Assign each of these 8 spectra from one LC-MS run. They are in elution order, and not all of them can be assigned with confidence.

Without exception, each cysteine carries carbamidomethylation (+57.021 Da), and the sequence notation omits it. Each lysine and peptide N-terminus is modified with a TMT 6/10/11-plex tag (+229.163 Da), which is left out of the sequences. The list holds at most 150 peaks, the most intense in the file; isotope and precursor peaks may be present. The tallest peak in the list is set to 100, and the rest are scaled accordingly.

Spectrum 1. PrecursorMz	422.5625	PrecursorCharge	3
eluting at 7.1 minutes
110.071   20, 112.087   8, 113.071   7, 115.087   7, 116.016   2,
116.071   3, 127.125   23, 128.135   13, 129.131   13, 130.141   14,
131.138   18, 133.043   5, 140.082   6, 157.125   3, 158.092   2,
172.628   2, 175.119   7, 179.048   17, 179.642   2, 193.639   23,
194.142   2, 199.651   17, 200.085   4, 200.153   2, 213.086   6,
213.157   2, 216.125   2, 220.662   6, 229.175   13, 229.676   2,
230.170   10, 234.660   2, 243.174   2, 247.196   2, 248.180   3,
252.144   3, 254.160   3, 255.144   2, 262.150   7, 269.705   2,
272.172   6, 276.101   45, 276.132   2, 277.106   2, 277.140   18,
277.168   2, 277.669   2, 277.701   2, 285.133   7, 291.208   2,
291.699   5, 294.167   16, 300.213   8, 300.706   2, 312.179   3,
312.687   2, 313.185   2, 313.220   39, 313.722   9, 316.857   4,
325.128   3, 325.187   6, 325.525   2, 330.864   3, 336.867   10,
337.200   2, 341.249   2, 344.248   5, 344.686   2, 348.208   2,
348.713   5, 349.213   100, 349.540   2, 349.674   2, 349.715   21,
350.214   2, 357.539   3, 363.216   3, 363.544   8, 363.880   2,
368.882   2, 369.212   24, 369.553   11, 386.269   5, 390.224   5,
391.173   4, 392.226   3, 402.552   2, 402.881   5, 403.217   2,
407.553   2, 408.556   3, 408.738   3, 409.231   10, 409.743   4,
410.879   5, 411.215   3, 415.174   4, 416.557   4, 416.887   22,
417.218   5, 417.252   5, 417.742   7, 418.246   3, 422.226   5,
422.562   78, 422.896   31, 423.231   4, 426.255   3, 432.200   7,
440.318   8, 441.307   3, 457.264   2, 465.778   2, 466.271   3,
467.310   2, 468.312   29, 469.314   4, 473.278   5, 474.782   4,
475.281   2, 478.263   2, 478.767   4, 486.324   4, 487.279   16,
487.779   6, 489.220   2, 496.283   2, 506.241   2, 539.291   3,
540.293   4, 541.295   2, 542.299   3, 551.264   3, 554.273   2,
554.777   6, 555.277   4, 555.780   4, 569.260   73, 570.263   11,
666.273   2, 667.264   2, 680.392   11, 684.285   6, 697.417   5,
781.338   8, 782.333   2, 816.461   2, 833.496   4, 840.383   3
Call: RVPDHRPC
Confidence: 0.99
Ion assignments: 179.048 = y1; 276.101 = y2; 432.200 = y3; 569.260 = y4; 285.133 = y4^2+; 684.285 = y5; 781.338 = y6; 391.173 = y6^2+; 386.269 = b1; 193.639 = b1^2+; 243.174 = b2^2+; 291.699 = b3^2+; 697.417 = b4; 349.213 = b4^2+; 417.742 = b5^2+; 415.174 = y3-NH3; 666.273 = y5-H2O; 667.264 = y5-NH3; 468.312 = b2-NH3; 234.660 = b2-NH3^2+; 680.392 = b4-NH3; 816.461 = b5-H2O; 408.738 = b5-H2O^2+; 409.231 = b5-NH3^2+; 487.279 = b6-NH3^2+; 416.557 = p-H2O^3+; 416.887 = p-NH3^3+; 422.562 = p^3+; 213.086 = PD internal; 254.160 = RP internal; 294.167 = HR internal; 506.241 = PDHR internal; 110.071 = imm H; 112.087 = imm R-NH3; 133.043 = imm C(cam); 230.170 = whole tag; 127.125 = reporter ion; 128.135 = reporter ion; 129.131 = reporter ion; 130.141 = reporter ion; 131.138 = reporter ion; 194.142 = b1^2+ isotope; 277.106 = y2 isotope; 349.715 = b4^2+ isotope; 350.214 = b4^2+ 2nd isotope; 417.218 = p-NH3^3+ isotope; 418.246 = b5^2+ isotope; 422.896 = p^3+ isotope; 423.231 = p^3+ 2nd isotope; 469.314 = b2-NH3 isotope; 487.779 = b6-NH3^2+ isotope; 570.263 = y4 isotope

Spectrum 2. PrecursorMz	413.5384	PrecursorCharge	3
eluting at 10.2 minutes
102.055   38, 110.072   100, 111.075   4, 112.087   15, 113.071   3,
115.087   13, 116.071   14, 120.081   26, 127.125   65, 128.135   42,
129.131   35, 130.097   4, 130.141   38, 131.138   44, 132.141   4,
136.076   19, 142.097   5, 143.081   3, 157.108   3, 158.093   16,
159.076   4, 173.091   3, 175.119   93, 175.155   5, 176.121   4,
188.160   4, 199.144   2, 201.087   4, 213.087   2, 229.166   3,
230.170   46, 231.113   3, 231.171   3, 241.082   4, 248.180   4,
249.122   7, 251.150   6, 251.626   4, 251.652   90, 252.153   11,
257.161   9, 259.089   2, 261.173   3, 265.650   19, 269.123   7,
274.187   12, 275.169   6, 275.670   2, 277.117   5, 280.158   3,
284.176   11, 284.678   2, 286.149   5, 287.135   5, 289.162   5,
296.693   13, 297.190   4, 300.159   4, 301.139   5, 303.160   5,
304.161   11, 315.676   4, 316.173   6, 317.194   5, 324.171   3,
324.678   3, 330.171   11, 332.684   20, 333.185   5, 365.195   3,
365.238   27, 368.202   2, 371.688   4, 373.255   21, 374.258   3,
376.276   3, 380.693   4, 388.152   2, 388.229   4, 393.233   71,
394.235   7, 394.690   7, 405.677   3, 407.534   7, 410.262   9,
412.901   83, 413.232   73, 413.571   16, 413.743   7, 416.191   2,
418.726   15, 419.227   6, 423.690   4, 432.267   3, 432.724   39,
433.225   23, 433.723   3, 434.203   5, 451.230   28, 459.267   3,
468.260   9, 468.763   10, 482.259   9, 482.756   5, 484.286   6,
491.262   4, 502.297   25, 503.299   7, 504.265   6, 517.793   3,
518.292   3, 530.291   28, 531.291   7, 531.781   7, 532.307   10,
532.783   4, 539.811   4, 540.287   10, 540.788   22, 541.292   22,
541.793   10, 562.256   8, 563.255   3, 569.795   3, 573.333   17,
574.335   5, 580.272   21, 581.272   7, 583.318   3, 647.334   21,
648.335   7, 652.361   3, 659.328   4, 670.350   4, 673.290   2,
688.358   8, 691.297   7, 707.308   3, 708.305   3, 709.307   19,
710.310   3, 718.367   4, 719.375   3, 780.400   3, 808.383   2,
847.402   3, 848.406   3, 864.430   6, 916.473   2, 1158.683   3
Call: YHEEFER
Confidence: 0.99
Ion assignments: 175.119 = y1; 304.161 = y2; 451.230 = y3; 580.272 = y4; 709.307 = y5; 423.690 = y6^2+; 393.233 = b1; 530.291 = b2; 265.650 = b2^2+; 659.328 = b3; 330.171 = b3^2+; 394.690 = b4^2+; 157.108 = y1-H2O; 158.093 = y1-NH3; 286.149 = y2-H2O; 287.135 = y2-NH3; 434.203 = y3-NH3; 562.256 = y4-H2O; 691.297 = y5-H2O; 365.238 = a1; 502.297 = a2; 407.534 = p-H2O^3+; 249.122 = EF-CO internal; 277.117 = EF internal; 102.055 = imm E; 110.072 = imm H; 112.087 = imm R-NH3; 120.081 = imm F; 136.076 = imm Y; 230.170 = whole tag; 127.125 = reporter ion; 128.135 = reporter ion; 129.131 = reporter ion; 130.141 = reporter ion; 131.138 = reporter ion; 111.075 = imm H isotope; 132.141 = reporter ion isotope; 176.121 = y1 isotope; 231.171 = whole tag isotope; 394.235 = b1 isotope; 503.299 = a2 isotope; 531.291 = b2 isotope; 563.255 = y4-H2O isotope; 581.272 = y4 isotope; 710.310 = y5 isotope

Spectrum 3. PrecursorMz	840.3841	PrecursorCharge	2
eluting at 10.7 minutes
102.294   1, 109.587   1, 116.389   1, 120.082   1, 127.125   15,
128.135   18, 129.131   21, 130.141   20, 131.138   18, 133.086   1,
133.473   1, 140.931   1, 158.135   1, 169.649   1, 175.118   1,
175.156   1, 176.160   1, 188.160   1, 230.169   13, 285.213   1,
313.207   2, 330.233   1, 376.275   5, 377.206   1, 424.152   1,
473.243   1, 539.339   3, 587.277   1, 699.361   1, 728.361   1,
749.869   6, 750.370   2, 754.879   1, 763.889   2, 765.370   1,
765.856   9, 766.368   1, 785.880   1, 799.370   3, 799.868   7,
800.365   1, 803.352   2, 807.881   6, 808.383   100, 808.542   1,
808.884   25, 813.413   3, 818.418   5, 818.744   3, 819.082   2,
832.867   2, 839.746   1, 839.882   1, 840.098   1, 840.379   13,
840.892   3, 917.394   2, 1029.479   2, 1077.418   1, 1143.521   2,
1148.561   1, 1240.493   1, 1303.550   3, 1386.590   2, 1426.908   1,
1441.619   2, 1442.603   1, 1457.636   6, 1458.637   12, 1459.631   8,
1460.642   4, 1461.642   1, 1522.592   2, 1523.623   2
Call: M(ox)CNSENCYK
Confidence: 0.90
Ion assignments: 376.275 = y1; 539.339 = y2; 699.361 = y3; 813.413 = y4; 1029.479 = y6; 1143.521 = y7; 1303.550 = y8; 377.206 = b1; 587.277 = b3-CH4SO; 803.352 = b5-CH4SO; 917.394 = b6-CH4SO; 1077.418 = b7-CH4SO; 1240.493 = b8-CH4SO; 808.383 = p-CH4SO^2+; 840.379 = p^2+; 230.169 = whole tag; 127.125 = reporter ion; 128.135 = reporter ion; 129.131 = reporter ion; 130.141 = reporter ion; 131.138 = reporter ion; 808.884 = p-CH4SO^2+ isotope

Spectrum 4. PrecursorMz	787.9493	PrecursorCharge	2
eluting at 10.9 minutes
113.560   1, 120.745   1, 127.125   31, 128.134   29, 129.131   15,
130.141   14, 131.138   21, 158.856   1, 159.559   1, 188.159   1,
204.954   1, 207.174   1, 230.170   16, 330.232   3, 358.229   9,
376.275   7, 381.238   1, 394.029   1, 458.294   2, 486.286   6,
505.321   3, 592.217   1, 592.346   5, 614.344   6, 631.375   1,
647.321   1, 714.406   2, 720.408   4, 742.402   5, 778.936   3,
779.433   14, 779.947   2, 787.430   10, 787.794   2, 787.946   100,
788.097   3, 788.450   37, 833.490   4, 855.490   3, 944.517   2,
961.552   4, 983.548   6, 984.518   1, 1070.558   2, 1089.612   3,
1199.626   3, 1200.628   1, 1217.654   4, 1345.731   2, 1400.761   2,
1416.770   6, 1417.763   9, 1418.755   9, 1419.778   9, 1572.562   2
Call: QQQQLQSEK
Confidence: 0.99
Ion assignments: 376.275 = y1; 505.321 = y2; 592.346 = y3; 720.408 = y4; 833.490 = y5; 961.552 = y6; 1089.612 = y7; 1217.654 = y8; 358.229 = b1; 486.286 = b2; 614.344 = b3; 742.402 = b4; 855.490 = b5; 983.548 = b6; 1199.626 = b8; 944.517 = y6-NH3; 330.232 = a1; 458.294 = a2; 714.406 = a4; 778.936 = p-H2O^2+; 779.433 = p-NH3^2+; 787.946 = p^2+; 230.170 = whole tag; 127.125 = reporter ion; 128.134 = reporter ion; 129.131 = reporter ion; 130.141 = reporter ion; 131.138 = reporter ion; 788.450 = p^2+ isotope; 1200.628 = b8 isotope

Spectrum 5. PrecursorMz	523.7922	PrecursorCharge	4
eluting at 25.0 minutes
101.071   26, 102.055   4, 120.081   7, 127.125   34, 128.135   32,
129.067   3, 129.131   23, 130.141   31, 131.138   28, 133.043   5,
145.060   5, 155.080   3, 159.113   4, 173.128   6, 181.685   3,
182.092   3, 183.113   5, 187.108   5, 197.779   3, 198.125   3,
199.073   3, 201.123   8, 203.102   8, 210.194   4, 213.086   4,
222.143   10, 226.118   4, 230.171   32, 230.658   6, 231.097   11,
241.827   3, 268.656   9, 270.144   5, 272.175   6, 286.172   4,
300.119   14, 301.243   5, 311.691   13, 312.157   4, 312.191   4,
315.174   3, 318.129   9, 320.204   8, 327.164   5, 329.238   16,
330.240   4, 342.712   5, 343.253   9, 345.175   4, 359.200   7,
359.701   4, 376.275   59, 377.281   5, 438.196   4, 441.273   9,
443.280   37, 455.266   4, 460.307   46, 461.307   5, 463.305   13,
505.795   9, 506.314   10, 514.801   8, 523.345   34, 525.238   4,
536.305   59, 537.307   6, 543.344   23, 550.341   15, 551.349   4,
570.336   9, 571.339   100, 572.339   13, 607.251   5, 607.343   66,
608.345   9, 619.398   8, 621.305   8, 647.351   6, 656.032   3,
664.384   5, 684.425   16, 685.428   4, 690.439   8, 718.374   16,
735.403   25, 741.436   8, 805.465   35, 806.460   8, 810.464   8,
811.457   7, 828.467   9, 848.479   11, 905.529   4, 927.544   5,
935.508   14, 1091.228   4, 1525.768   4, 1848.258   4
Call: VNQIGSVTESLQACK
Confidence: 0.70
Other possibilities: VNQIGSVTESIQACK [0.30]
The I/L forms fit the peaks equally well.
Ion assignments for the first candidate: 376.275 = y1; 536.305 = y2; 268.656 = y2^2+; 607.343 = y3; 735.403 = y4; 848.479 = y5; 935.508 = y6; 329.238 = b1; 443.280 = b2; 571.339 = b3; 684.425 = b4; 927.544 = b7; 718.374 = y4-NH3; 810.464 = b6-H2O; 301.243 = a1; 543.344 = a3; 145.060 = GS internal; 159.113 = SV-CO internal; 173.128 = VT-CO internal; 183.113 = VT-H2O internal; 187.108 = SV internal; 201.123 = VT internal; 203.102 = TE-CO internal; 213.086 = TE-H2O internal; 231.097 = TE internal; 300.119 = TES-H2O internal; 318.129 = TES internal; 345.175 = GSVT internal; 101.071 = imm Q; 102.055 = imm E; 133.043 = imm C(cam); 230.171 = whole tag; 127.125 = reporter ion; 128.135 = reporter ion; 129.131 = reporter ion; 130.141 = reporter ion; 131.138 = reporter ion; 330.240 = b1 isotope; 377.281 = y1 isotope; 537.307 = y2 isotope; 572.339 = b3 isotope; 608.345 = y3 isotope; 685.428 = b4 isotope
Probable co-eluting peptide: LYLADVNSSK [z=3] - 463.305 = y2; 506.314 = b2; 550.341 = y3; 619.398 = b3; 664.384 = y4; 690.439 = b4; 805.465 = b5

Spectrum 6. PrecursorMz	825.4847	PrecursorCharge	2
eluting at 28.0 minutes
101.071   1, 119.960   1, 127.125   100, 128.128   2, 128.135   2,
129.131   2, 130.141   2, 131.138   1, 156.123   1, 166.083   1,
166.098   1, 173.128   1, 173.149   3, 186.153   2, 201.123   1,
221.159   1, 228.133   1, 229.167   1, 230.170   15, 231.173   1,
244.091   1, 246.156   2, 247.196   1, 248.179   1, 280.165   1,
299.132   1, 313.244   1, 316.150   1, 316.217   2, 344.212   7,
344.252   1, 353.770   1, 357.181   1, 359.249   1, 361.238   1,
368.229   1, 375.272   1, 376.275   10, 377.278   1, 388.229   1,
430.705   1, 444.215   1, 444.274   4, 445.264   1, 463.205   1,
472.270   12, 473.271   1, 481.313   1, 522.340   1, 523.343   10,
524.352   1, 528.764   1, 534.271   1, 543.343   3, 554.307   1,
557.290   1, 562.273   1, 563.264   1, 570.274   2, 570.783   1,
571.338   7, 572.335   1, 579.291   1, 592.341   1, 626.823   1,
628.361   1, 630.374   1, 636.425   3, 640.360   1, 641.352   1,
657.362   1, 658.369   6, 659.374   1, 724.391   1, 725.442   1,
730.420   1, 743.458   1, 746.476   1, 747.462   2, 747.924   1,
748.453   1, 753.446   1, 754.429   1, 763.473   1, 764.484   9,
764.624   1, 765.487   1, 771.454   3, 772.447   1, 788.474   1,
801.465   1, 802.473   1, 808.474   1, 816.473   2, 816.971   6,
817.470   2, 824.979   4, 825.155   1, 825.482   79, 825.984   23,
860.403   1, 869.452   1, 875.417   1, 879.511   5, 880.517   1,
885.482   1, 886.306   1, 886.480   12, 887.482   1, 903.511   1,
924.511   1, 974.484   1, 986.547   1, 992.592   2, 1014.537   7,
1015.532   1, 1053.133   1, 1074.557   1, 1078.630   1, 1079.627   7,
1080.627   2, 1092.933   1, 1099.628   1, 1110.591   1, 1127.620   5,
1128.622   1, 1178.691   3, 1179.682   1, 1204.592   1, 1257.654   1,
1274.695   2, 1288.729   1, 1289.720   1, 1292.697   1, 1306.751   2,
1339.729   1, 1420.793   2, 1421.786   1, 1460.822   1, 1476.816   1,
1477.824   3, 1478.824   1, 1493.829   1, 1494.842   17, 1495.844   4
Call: NQVSIDQIFK
Confidence: 0.99
Ion assignments: 376.275 = y1; 523.343 = y2; 636.425 = y3; 764.484 = y4; 879.511 = y5; 992.592 = y6; 1079.627 = y7; 1178.691 = y8; 1306.751 = y9; 344.212 = b1; 472.270 = b2; 571.338 = b3; 658.369 = b4; 771.454 = b5; 886.480 = b6; 1014.537 = b7; 1127.620 = b8; 1274.695 = b9; 359.249 = y1-NH3; 746.476 = y4-H2O; 747.462 = y4-NH3; 1289.720 = y9-NH3; 554.307 = b3-NH3; 640.360 = b4-H2O; 753.446 = b5-H2O; 754.429 = b5-NH3; 869.452 = b6-NH3; 1110.591 = b8-NH3; 1257.654 = b9-NH3; 316.217 = a1; 444.274 = a2; 543.343 = a3; 630.374 = a4; 743.458 = a5; 986.547 = a7; 1099.628 = a8; 816.473 = p-H2O^2+; 816.971 = p-NH3^2+; 825.482 = p^2+; 173.128 = SI-CO internal; 201.123 = SI internal; 228.133 = QV internal; 244.091 = DQ internal; 316.150 = SID internal; 101.071 = imm Q; 230.170 = whole tag; 127.125 = reporter ion; 128.128 = reporter ion; 128.135 = reporter ion; 129.131 = reporter ion; 130.141 = reporter ion; 131.138 = reporter ion; 231.173 = whole tag isotope; 377.278 = y1 isotope; 473.271 = b2 isotope; 659.374 = b4 isotope; 765.487 = y4 isotope; 817.470 = p-NH3^2+ isotope; 825.984 = p^2+ isotope; 880.517 = y5 isotope; 887.482 = b6 isotope; 1015.532 = b7 isotope; 1080.627 = y7 isotope; 1128.622 = b8 isotope

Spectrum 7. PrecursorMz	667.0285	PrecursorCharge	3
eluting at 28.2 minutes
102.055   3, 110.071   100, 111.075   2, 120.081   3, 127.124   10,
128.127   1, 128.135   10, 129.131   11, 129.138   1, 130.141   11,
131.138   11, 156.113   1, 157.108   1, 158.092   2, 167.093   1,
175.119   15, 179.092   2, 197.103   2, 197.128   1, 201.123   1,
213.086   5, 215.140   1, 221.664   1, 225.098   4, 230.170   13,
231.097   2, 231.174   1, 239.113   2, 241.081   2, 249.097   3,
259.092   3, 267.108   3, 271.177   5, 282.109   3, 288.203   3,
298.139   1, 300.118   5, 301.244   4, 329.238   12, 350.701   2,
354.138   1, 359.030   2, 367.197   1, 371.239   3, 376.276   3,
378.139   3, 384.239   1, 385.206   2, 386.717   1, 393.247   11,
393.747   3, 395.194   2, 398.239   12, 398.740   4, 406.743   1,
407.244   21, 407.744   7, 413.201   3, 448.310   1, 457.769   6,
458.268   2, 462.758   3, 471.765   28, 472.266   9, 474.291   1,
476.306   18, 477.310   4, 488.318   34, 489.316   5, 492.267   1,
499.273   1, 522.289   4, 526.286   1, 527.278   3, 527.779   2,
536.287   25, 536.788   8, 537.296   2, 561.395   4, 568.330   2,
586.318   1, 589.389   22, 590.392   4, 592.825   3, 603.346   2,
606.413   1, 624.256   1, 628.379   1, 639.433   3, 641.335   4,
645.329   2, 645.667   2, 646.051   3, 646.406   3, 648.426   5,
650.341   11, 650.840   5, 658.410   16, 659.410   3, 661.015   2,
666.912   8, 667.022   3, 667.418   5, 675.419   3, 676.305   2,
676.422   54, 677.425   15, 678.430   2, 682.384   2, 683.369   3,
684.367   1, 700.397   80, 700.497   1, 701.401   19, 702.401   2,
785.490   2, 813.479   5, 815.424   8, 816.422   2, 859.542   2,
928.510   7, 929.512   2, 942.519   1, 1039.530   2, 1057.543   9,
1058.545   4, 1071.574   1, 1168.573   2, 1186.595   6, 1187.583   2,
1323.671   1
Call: VFLSHEELDPDSIIR
Confidence: 0.99
Ion assignments: 175.119 = y1; 288.203 = y2; 488.318 = y4; 603.346 = y5; 700.397 = y6; 350.701 = y6^2+; 815.424 = y7; 928.510 = y8; 1057.543 = y9; 1186.595 = y10; 329.238 = b1; 476.306 = b2; 589.389 = b3; 676.422 = b4; 813.479 = b5; 407.244 = b5^2+; 942.519 = b6; 471.765 = b6^2+; 1071.574 = b7; 536.287 = b7^2+; 592.825 = b8^2+; 650.341 = b9^2+; 157.108 = y1-H2O; 158.092 = y1-NH3; 271.177 = y2-NH3; 586.318 = y5-NH3; 682.384 = y6-H2O; 683.369 = y6-NH3; 1039.530 = y9-H2O; 1168.573 = y10-H2O; 658.410 = b4-H2O; 398.239 = b5-H2O^2+; 462.758 = b6-H2O^2+; 527.278 = b7-H2O^2+; 641.335 = b9-H2O^2+; 301.244 = a1; 448.310 = a2; 561.395 = a3; 648.426 = a4; 785.490 = a5; 667.022 = p^3+; 197.103 = SH-CO internal; 201.123 = LS internal; 213.086 = DP internal; 225.098 = SH internal; 231.097 = EE-CO internal; 239.113 = HE-CO internal; 241.081 = EE-H2O internal; 249.097 = HE-H2O internal; 259.092 = EE internal; 267.108 = HE internal; 282.109 = PDS-H2O internal; 300.118 = PDS internal; 354.138 = SHE internal; 413.201 = PDSI internal; 526.286 = PDSII internal; 102.055 = imm E; 110.071 = imm H; 120.081 = imm F; 230.170 = whole tag; 127.124 = reporter ion; 128.127 = reporter ion; 128.135 = reporter ion; 129.131 = reporter ion; 129.138 = reporter ion; 130.141 = reporter ion; 131.138 = reporter ion; 111.075 = imm H isotope; 231.174 = whole tag isotope; 398.740 = b5-H2O^2+ isotope; 407.744 = b5^2+ isotope; 472.266 = b6^2+ isotope; 477.310 = b2 isotope; 527.779 = b7-H2O^2+ isotope; 536.788 = b7^2+ isotope; 590.392 = b3 isotope; 650.840 = b9^2+ isotope; 659.410 = b4-H2O isotope; 677.425 = b4 isotope; 678.430 = b4 2nd isotope; 684.367 = y6-NH3 isotope; 701.401 = y6 isotope; 702.401 = y6 2nd isotope; 816.422 = y7 isotope; 929.512 = y8 isotope; 1058.545 = y9 isotope

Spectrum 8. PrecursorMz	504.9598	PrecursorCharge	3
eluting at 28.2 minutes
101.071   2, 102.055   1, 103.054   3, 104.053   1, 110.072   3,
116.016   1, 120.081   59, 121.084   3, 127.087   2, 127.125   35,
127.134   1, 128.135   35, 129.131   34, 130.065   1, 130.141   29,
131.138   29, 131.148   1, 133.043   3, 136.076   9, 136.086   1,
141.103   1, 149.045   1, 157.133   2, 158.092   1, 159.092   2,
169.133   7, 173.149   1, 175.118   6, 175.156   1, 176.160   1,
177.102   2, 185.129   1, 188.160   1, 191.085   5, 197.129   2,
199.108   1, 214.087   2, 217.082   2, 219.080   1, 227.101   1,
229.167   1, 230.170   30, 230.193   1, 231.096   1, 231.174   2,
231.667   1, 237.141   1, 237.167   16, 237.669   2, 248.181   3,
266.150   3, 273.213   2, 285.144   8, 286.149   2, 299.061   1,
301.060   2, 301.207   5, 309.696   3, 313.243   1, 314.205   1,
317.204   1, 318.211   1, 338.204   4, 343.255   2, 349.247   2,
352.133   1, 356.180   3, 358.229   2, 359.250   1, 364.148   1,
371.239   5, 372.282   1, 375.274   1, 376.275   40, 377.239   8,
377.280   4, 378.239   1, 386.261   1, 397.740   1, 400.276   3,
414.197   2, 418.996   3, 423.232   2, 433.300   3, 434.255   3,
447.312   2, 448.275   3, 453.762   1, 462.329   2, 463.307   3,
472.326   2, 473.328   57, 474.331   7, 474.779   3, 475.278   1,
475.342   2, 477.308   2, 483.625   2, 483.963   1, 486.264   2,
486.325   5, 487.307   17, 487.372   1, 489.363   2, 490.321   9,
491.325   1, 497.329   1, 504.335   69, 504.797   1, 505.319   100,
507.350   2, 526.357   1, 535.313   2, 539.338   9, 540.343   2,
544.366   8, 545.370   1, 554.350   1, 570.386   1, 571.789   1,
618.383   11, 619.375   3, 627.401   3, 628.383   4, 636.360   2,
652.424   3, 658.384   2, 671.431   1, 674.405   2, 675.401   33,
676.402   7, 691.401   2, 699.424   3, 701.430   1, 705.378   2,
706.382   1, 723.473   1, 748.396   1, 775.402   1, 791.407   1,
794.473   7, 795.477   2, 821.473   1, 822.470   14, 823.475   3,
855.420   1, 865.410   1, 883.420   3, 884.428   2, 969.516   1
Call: FLQGFM(ox)APK
Confidence: 0.99
Ion assignments: 376.275 = y1; 473.328 = y2; 237.167 = y2^2+; 544.366 = y3; 691.401 = y4; 377.239 = b1; 490.321 = b2; 618.383 = b3; 675.401 = b4; 822.470 = b5; 359.250 = y1-NH3; 526.357 = y3-H2O; 627.401 = y4-CH4SO; 349.247 = a1; 462.329 = a2; 794.473 = a5; 483.625 = p-CH4SO^3+; 191.085 = M(ox)A-CO internal; 219.080 = M(ox)A internal; 352.133 = GFM(ox) internal; 101.071 = imm Q; 104.053 = imm M; 120.081 = imm F; 230.170 = whole tag; 127.125 = reporter ion; 127.134 = reporter ion; 128.135 = reporter ion; 129.131 = reporter ion; 130.141 = reporter ion; 131.138 = reporter ion; 131.148 = reporter ion; 121.084 = imm F isotope; 231.174 = whole tag isotope; 237.669 = y2^2+ isotope; 377.280 = y1 isotope; 378.239 = b1 isotope; 474.331 = y2 isotope; 483.963 = p-CH4SO^3+ isotope; 491.325 = b2 isotope; 545.370 = y3 isotope; 676.402 = b4 isotope; 795.477 = a5 isotope; 823.475 = b5 isotope

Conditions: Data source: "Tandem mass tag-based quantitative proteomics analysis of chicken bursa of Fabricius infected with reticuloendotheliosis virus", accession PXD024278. Sample source (organism): Gallus gallus. Cleaved with trypsin. Spectra were acquired by HCD fragmentation; the instrument was Q Exactive Plus.